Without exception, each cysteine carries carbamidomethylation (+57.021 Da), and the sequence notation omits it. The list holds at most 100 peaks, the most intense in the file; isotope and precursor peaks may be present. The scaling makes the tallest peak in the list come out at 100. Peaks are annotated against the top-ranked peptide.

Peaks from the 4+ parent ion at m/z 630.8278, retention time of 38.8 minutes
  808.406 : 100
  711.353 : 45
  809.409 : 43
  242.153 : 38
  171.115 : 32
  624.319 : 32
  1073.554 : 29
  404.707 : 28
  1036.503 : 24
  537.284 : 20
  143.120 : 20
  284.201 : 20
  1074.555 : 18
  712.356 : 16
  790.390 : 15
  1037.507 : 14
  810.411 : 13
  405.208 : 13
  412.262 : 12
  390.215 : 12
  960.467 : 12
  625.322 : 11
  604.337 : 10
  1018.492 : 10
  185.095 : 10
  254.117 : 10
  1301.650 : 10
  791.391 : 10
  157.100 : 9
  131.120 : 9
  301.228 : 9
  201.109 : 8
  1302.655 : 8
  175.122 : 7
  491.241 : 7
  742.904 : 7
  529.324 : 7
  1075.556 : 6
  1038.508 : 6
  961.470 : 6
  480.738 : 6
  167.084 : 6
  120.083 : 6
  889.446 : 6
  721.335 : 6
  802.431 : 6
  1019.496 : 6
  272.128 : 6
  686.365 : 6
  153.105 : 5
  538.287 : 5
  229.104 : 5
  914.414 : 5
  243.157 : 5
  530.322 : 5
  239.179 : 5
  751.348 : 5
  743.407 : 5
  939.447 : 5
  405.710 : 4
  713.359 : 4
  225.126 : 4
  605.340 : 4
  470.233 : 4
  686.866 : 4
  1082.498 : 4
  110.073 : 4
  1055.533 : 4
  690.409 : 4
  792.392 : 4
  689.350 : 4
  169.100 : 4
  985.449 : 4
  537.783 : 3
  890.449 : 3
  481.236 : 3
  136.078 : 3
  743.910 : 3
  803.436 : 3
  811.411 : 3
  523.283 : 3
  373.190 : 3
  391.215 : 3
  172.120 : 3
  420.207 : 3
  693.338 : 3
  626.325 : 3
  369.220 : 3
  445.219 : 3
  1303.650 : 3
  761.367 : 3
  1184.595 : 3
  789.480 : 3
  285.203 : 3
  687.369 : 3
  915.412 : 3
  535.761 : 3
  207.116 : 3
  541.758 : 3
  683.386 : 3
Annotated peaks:
immonium H	110.073
immonium F	120.083
a2	143.120
b2-H2O	153.105
internal-PS-CO	157.100
internal-PS-H2O	167.084
b2	171.115
b2 isotope	172.120
y1	175.122
internal-PS	185.095
internal-PM-CO	201.109
internal-PM	229.104
internal-LQ	242.153
internal-LQ isotope	243.157
internal-PSS-H2O	254.117
internal-PSS	272.128
b3	284.201
b3 isotope	285.203
y3-NH3	373.190
y3	390.215
y3 isotope	391.215
y7(2+)	404.707
y7(2+) isotope	405.208
y7(2+) 2nd isotope	405.710
b4	412.262
internal-PGHQ	420.207
y8(2+)	470.233
internal-PGHQA	491.241
y4	537.284
y4 isotope	538.287
y5	624.319
y5 isotope	625.322
y5 2nd isotope	626.325
b7	683.386
b14(2+)	686.365
b14(2+) isotope	686.866
b14(2+) 2nd isotope	687.369
y6-H2O	693.338
y6	711.353
y6 isotope	712.356
y6 2nd isotope	713.359
b15(2+)	742.904
b15(2+) isotope	743.407
b15(2+) 2nd isotope	743.910
y7-H2O	790.390
y7-H2O isotope	791.391
y7-H2O 2nd isotope	792.392
y7	808.406
y7 isotope	809.409
y7 2nd isotope	810.411
y7 3rd isotope	811.411
y8	939.447
y9-H2O	1018.492
y9-H2O isotope	1019.496
y9	1036.503
y9 isotope	1037.507
y9 2nd isotope	1038.508
Best hit: AVLQPSSPTPGHQALPMPSSFSQR
Certainty: confident
Monoisotopic mass: 2519.2591 Da
Explained intensity: 74%
Bond coverage: 13 of 23
Taxon: Homo sapiens
Neutral mass: 2519.282 Da
Order taken from the database: A1-V2, P5-S7, P8-A14, S22-Q23

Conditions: Origin (species): Homo sapiens. Proteolysis was carried out with trypsin. Dissociation method: HCD.